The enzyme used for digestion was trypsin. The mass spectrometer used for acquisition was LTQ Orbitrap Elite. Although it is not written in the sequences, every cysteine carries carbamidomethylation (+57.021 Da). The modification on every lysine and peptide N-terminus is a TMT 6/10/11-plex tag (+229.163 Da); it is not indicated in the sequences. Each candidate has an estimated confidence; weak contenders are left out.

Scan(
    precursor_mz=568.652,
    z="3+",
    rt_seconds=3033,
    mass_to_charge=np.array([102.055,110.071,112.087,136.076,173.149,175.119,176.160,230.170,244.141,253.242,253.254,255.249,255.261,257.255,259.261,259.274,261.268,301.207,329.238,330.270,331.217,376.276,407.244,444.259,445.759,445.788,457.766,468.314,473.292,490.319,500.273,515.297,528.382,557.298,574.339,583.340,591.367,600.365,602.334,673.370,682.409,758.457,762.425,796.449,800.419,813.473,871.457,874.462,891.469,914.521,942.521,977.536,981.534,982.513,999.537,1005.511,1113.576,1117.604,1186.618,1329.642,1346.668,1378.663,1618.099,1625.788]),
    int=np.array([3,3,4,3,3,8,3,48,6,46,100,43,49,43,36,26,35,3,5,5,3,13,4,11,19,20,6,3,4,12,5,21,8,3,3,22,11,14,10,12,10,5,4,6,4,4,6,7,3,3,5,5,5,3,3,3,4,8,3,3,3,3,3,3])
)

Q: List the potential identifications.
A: VRDVNEGNTNK, probability 0.99

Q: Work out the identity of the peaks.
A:
| m/z | ion |
|---|---|
| 102.055 | E immonium |
| 112.087 | R-17 immonium |
| 230.170 | cleaved tag |
| 329.238 | b1 |
| 376.276 | y1 |
| 407.244 | b5^2 |
| 468.314 | b2-17 |
| 473.292 | y2-17 |
| 490.319 | y2 |
| 500.273 | b7^2 |
| 557.298 | b8^2 |
| 574.339 | y3-17 |
| 583.340 | b3-17 |
| 591.367 | y3 |
| 600.365 | b3 |
| 682.409 | b4-17 |
| 762.425 | y5 |
| 796.449 | b5-17 |
| 813.473 | b5 |
| 891.469 | y6 |
| 914.521 | a6 |
| 942.521 | b6 |
| 981.534 | b7-18 |
| 982.513 | b7-17 |
| 999.537 | b7 |
| 1005.511 | y7 |
| 1113.576 | b8 |

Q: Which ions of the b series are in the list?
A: b1, b3, b5, b6, b7 and b8.